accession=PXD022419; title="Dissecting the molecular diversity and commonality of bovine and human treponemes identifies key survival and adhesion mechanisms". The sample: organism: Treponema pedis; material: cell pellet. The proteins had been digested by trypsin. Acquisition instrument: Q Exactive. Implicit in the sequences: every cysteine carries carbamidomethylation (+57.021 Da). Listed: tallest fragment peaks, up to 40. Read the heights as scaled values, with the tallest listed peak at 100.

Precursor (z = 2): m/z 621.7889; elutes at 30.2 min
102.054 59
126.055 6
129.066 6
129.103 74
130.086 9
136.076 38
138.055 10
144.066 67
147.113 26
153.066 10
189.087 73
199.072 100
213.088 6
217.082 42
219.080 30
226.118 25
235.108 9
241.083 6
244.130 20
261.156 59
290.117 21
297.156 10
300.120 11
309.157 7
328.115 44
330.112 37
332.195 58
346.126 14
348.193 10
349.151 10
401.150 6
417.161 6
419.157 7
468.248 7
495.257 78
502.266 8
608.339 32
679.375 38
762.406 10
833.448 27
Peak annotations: E immonium at 102.05 | y1-H2O at 129.10 | y1-NH3 at 130.09 | Y immonium at 136.08 | y1 at 147.11 | a2 at 189.09 | b2-H2O at 199.07 | b2 at 217.08 | internal-AM[+15.9949] at 219.08 | internal-YA at 235.11 | y2-NH3 at 244.13 | y2 at 261.16 | internal-AM[+15.9949]A at 290.12 | b3-H2O at 328.12 | y3 at 332.20 | b3 at 346.13 | internal-ALY at 348.19 | internal-YAN at 349.15 | b4 at 417.16 | internal-EAM[+15.9949]A at 419.16 | y4 at 495.26 | y5 at 608.34 | y6 at 679.38 | y8-CH4SO at 833.45
Suggested sequence: DTEAM[+15.9949]ALYANK
Probability correct: 99%
Also possible: none
Modifications: oxidation on M5
Precursor error: +2.8 ppm
Share of listed intensity explained: 79%
Source protein: Betaine reductase complex component B subunitgamma (TPE_0062, S5ZRD6)
Location: 143-153
Measured neutral mass: 1241.563 Da
Residues the ladder does not order: D1-T2